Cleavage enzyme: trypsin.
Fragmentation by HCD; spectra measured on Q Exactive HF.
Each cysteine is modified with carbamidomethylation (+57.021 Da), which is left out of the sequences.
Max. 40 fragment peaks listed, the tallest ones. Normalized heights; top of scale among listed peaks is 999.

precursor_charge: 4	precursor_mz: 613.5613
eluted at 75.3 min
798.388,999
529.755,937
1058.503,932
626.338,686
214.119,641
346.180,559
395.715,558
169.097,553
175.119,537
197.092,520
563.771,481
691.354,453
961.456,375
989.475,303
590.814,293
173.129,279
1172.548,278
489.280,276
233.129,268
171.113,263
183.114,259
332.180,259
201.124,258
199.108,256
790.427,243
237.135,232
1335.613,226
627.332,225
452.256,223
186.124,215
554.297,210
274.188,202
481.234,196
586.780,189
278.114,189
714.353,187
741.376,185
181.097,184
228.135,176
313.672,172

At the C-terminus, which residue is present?
R (arginine).

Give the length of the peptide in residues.
Peptide length = 21 residues.

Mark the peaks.
171.11 = PT-28 internal; 173.13 = TV-28 internal; 175.12 = y_1; 181.10 = PT-18 internal; 183.11 = TV-18 internal; 186.12 = a_2; 197.09 = b_2-17; 199.11 = PT internal; 201.12 = TV internal; 214.12 = b_2; 228.14 = VQ internal; 237.14 = HV internal; 274.19 = y_2; 278.11 = YN internal; 313.67 = y_5^2; 481.23 = y_8^2; 489.28 = y_4; 529.76 = y_9^2; 554.30 = PTVQQ internal; 586.78 = y_10^2; 626.34 = y_5; 691.35 = PTVQQH internal; 714.35 = y_18^3; 798.39 = y_7; 961.46 = y_8; 1058.50 = y_9; 1172.55 = y_10; 1335.61 = y_11

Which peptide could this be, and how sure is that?
VNPTVQQHVIYNPYGDHQSVR (prob. 0.99)